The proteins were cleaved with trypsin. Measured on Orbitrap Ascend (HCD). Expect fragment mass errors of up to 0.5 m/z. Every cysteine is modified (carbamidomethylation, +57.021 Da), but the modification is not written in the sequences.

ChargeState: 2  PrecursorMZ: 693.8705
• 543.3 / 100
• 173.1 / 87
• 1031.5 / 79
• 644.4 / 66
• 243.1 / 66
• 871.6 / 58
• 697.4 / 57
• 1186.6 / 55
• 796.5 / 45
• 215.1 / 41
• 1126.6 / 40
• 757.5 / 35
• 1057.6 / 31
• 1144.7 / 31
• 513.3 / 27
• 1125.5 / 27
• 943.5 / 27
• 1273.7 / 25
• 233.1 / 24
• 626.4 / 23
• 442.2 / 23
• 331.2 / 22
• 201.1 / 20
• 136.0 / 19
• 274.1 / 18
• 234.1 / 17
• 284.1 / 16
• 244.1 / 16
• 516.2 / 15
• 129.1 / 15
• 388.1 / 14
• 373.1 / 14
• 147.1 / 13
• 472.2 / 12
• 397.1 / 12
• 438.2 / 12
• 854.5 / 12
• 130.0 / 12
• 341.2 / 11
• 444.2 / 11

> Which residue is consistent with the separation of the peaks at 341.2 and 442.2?
Gap of 101.0 observed, consistent with residue mass 101.0 for threonine (T).

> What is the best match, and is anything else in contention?
1. TVENFVALATGEK[+8.0142] [confident, 99%]

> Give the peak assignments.
284.1	y(2)
341.2	y(3)
442.2	y(4)
513.3	y(5)
626.4	y(6)
697.4	y(7)
796.5	y(8)
943.5	y(9)
472.2	y(9)++
1057.6	y(10)
1186.6	y(11)
201.1	b(2)
444.2	b(4)
173.1	a(2)

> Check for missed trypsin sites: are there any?
Missed cleavages: none.

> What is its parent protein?
Peptidyl-prolyl cis-trans isomerase C (PPIC, P45877), residues 66 to 78.

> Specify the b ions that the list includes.
b2 and b4.